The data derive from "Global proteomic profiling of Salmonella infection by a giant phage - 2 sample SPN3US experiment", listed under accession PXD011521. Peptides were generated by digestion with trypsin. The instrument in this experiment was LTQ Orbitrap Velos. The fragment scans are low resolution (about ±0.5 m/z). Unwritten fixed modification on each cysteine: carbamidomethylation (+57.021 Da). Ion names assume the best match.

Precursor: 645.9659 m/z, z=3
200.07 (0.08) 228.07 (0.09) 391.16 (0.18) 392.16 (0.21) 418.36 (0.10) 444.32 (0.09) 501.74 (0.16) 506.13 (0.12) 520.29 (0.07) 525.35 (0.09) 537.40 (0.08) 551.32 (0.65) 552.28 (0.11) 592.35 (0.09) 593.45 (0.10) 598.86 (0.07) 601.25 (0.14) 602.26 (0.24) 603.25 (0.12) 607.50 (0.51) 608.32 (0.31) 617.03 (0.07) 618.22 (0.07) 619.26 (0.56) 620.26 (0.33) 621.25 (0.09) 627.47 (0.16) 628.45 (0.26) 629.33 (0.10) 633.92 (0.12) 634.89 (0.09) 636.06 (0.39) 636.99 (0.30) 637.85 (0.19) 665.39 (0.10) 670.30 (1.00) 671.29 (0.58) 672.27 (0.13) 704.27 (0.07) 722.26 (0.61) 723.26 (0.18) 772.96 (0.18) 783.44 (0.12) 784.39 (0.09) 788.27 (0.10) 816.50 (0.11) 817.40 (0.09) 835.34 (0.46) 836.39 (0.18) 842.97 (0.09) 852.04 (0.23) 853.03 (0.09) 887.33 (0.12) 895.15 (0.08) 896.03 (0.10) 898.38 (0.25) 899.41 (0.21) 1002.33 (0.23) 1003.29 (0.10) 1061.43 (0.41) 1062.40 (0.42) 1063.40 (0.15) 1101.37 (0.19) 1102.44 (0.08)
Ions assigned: y(4) = 392.16, y(5) = 520.29, y(7) = 722.26, y(8) = 835.34, y(8)^2 = 418.36, y(10)^2 = 525.35, b(7) = 788.27, b(8) = 887.33, b(8)^2 = 444.32, b(9) = 1002.33, b(9)^2 = 501.74, b(10) = 1101.37, b(10)^2 = 551.32, b(11)^2 = 607.50, b(12)^2 = 665.39, b(14)^2 = 772.96, b(15)^2 = 816.50, b(16)^2 = 852.04, y(7)-H2O = 704.27, b(11)-H2O^2 = 598.86, b(16)-H2O^2 = 842.97, y(7) M+1 = 723.26, y(8) M+1 = 836.39, b(9) M+1 = 1003.29, b(10) M+1 = 1102.44
Peptide call: AHVSDYDVDVIDSQSASK
Conf.: very high
Error: -5.1 ppm
Matched intensity: 38%
Cleavages seen: 10 of 17
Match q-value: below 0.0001
Measured neutral mass: 1934.876 Da
Order taken from the database: A1-D7, S17-K18